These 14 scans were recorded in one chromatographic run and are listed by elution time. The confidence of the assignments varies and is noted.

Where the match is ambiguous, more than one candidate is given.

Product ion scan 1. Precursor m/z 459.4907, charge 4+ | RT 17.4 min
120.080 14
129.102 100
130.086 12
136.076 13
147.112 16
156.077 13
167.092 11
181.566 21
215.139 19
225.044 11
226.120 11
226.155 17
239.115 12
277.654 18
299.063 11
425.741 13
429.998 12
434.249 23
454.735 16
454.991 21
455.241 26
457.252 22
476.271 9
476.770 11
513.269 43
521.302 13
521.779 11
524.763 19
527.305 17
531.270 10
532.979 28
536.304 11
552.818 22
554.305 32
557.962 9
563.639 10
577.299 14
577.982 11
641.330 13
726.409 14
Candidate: FRRGPAPQDQAGPGGAPR
Assignment confidence: 0.60
Fragment ions:
  513.269 b9^2
  554.305 y6
  455.241 p-H2O^4 M+1
  457.252 y5
  454.991 p-H2O^4
  277.654 y6^2
  120.080 immonium F
  577.299 b10^2
  641.330 b12^2
  226.120 GPA internal

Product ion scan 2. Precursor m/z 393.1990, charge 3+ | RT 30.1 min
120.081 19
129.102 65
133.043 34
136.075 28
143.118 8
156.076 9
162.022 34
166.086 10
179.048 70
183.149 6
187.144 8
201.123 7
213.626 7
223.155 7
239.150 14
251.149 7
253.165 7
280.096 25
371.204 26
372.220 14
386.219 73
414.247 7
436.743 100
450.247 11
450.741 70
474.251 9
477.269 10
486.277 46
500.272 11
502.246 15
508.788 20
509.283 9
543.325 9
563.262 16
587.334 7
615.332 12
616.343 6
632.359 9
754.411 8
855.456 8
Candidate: VRDMIREVC(+57.02)
Assignment confidence: 0.99
Cleavage: one end was not made by the enzyme
Fragment ions:
  386.219 b6^2
  450.741 b7^2
  179.048 y1
  133.043 immonium C(cam)
  371.204 b3
  120.081 b2-NH3^2
  563.262 y4
  502.246 b4
  239.150 b2-NH3
  615.332 b5
  500.272 b8^2
  474.251 a4
  754.411 b6-NH3
  587.334 a5

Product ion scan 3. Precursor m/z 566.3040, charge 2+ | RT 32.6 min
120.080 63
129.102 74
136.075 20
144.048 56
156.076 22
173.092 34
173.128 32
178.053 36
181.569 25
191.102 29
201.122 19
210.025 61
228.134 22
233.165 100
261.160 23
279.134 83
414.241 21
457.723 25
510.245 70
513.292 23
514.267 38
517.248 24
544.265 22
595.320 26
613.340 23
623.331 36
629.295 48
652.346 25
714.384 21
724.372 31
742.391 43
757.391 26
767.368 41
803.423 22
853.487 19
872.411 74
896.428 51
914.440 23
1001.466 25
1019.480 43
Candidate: GGLTGLNKAETA
Assignment confidence: 0.65
Fragment ions:
  173.092 y2-H2O
  191.102 y2
  595.320 b7-H2O
  613.340 b7
  228.134 b3
  803.423 y8

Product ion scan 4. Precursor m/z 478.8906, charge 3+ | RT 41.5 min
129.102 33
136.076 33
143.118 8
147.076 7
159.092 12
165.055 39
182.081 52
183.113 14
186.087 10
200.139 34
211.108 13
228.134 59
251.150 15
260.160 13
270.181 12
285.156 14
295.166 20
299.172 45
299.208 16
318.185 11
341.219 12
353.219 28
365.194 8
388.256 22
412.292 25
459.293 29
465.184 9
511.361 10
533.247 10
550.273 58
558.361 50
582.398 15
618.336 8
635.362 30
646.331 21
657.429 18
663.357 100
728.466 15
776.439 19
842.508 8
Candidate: GESRHSQGINWY at M+1
Assignment confidence: 0.60
Fragment ions:
  182.081 y1
  136.076 immonium Y
  159.092 immonium W
  465.184 y3-NH3

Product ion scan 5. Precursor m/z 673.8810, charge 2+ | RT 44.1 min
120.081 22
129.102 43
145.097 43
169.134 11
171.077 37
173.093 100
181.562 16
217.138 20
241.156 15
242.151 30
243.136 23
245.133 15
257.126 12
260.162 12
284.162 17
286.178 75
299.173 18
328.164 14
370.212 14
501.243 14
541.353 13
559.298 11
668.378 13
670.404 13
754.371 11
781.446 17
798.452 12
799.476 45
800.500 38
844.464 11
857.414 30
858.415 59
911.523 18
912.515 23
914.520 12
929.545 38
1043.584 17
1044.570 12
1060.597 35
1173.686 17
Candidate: TALMEGKINKQL at M+1
Assignment confidence: 0.99
Fragment ions:
  173.093 b2
  286.178 b3
  145.097 a2
  800.500 y7
  929.545 y8
  1060.597 y9
  242.151 y2-H2O
  243.136 y2-NH3
  912.515 y8-NH3
  217.138 LM-CO internal
  911.523 y8-H2O
  1173.686 y10
  245.133 LM internal
  260.162 y2
  844.464 b8

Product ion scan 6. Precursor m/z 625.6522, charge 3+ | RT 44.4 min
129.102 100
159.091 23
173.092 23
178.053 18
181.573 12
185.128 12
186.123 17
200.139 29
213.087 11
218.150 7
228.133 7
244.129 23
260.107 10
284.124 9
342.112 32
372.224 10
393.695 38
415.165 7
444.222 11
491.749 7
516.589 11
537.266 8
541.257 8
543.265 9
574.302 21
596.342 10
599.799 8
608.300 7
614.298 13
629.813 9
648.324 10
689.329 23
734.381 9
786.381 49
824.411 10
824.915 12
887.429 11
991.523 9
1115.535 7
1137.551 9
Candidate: NIKASFVDEHTVC(+57.02)GVAK
Assignment confidence: 0.85
Cleavage: one end was not made by the enzyme
Fragment ions:
  129.102 y1-H2O
  200.139 a2
  824.915 y15^2 M+1
  824.411 y15^2
  734.381 y7
  1115.535 y10
  491.749 y9-H2O^2
  218.150 y2
  228.133 b2

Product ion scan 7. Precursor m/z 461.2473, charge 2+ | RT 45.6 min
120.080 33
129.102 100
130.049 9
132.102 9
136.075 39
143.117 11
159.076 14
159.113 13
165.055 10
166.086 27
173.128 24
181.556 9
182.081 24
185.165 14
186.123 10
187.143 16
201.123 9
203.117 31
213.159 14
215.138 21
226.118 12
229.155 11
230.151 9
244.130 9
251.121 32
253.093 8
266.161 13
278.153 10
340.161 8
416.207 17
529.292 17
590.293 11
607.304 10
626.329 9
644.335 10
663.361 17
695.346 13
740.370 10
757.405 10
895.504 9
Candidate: no peptide assigned

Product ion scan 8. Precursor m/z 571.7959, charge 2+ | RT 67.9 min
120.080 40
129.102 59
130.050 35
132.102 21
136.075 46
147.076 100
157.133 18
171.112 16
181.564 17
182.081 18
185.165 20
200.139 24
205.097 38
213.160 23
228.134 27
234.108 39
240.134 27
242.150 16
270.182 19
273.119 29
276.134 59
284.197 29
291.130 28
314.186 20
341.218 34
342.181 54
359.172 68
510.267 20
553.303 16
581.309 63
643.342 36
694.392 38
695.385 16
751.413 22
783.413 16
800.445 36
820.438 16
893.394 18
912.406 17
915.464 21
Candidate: SAPPFPAAIGSQ
Assignment confidence: 0.90
Cleavage: one end was not made by the enzyme
Fragment ions:
  147.076 y1
  581.309 PPFPAA internal
  342.181 PPF internal
  120.080 immonium F
  234.108 y2
  643.342 y7
  130.050 y1-NH3
  273.119 y3-H2O
  291.130 y3
  240.134 PAA internal
  228.134 a3
  510.267 PPFPA internal
  242.150 AIG internal

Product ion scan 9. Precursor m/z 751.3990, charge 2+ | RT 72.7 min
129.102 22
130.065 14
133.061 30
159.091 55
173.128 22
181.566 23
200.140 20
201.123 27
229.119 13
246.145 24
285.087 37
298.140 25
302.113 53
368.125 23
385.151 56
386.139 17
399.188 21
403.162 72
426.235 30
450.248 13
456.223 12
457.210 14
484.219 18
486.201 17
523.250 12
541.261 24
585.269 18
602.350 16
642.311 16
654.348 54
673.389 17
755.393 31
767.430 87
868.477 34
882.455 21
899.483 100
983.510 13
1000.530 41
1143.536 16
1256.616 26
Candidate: none found

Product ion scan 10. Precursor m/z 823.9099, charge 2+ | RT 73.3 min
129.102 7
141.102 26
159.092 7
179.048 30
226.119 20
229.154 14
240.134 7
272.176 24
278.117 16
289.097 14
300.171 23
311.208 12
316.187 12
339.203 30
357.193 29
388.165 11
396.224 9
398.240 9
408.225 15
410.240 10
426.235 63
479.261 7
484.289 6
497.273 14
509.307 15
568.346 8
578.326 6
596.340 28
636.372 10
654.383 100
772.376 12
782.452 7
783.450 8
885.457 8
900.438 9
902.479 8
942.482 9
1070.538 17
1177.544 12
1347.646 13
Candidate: IWGIGKQGLQC(+57.02)QVC(+57.02)
Assignment confidence: 0.90
Cleavage: one end was not made by the enzyme
Fragment ions:
  179.048 y1
  357.193 b3
  272.176 a2
  300.171 b2
  278.117 y2
  1347.646 y12
  1177.544 y10
  388.165 y3-H2O
  783.450 b7
  159.092 immonium W

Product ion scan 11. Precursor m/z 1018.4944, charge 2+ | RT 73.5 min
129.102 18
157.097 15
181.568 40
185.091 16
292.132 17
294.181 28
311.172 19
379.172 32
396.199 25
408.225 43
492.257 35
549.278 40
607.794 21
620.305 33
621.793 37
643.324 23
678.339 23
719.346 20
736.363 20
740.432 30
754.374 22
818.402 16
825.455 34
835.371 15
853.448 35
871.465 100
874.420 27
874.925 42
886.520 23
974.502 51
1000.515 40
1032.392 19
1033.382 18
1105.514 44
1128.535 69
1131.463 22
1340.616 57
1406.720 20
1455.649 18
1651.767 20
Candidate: VTSPPVNPDPTTADHLTC(+57.02)L at M+1
Assignment confidence: 0.75
Alternative assignments: PPVNPDPTTADHLTC(+57.02)LLSS at M+1, 0.05; VTSPPVN(+0.98)PDPTTADHLTC(+57.02)L, 0.05
Fragment ions, taking the likeliest candidate:
  1128.535 y10
  1340.616 y12
  874.925 y16^2 M+1
  874.420 y16^2
  678.339 b7-NH3
  643.324 y5
  292.132 y2

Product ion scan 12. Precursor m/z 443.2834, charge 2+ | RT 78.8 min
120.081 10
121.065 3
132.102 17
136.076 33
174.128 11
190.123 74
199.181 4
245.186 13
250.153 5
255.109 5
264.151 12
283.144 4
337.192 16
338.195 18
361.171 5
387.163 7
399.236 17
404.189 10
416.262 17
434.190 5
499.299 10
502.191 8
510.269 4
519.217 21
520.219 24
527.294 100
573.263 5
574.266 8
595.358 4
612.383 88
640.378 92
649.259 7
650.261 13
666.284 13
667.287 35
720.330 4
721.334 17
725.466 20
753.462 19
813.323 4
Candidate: REIQILL at M+1
Assignment confidence: 0.25
Alternative assignments: REIQLLL at M+1, 0.25; RELQLIL at M+1, 0.25; RELQILL at M+1, 0.25
Fragment ions, taking the likeliest candidate:
  527.294 b4
  640.378 b5
  612.383 a5
  725.466 a6
  753.462 b6
  399.236 b3
  132.102 y1
  245.186 y2
  264.151 b4^2
  499.299 a4
  510.269 b4-NH3

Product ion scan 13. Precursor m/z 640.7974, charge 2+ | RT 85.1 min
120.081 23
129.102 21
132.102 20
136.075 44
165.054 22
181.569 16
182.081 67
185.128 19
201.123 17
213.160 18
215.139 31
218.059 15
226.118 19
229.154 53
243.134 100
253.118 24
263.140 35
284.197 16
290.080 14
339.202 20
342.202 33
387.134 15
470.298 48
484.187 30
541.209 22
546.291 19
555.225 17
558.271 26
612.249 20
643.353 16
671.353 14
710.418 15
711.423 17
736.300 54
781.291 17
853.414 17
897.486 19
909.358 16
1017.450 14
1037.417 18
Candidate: LVGC(+57.02)GAIGC(+57.02)EML at M+1
Assignment confidence: 0.90
Fragment ions:
  263.140 y2
  558.271 b6
  132.102 y1
  213.160 b2
  671.353 b7
  1017.450 b10

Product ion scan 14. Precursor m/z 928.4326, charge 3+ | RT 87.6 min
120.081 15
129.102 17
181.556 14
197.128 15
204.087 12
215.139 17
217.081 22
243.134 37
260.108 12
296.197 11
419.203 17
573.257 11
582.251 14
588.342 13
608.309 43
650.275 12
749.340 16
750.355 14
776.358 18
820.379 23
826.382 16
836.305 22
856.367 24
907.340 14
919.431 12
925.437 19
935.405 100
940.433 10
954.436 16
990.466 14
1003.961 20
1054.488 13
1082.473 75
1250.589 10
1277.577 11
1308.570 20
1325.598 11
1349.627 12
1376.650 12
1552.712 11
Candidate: RFDAC(+57.02)VADFPEKDC(+57.02)PVVVSAGNSEL at M+1
Assignment confidence: 0.90
Fragment ions:
  935.405 b8
  1082.473 b9
  243.134 y2-H2O
  856.367 b14^2
  820.379 b7
  217.081 SE internal
  1003.961 b17^2
  1308.570 b11
  776.358 b13^2
  419.203 b3
  749.340 b6
  954.436 b16^2
  197.128 PV internal
  120.081 immonium F
  650.275 b5
  260.108 C(+57.02)V internal
  296.197 PVV internal
  573.257 y6-NH3

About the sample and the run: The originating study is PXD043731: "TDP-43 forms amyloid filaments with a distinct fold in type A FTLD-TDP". Derived from Homo sapiens. Protein cleavage by chymotrypsin. Instrument used: Orbitrap Eclipse. Fragmentation used: HCD.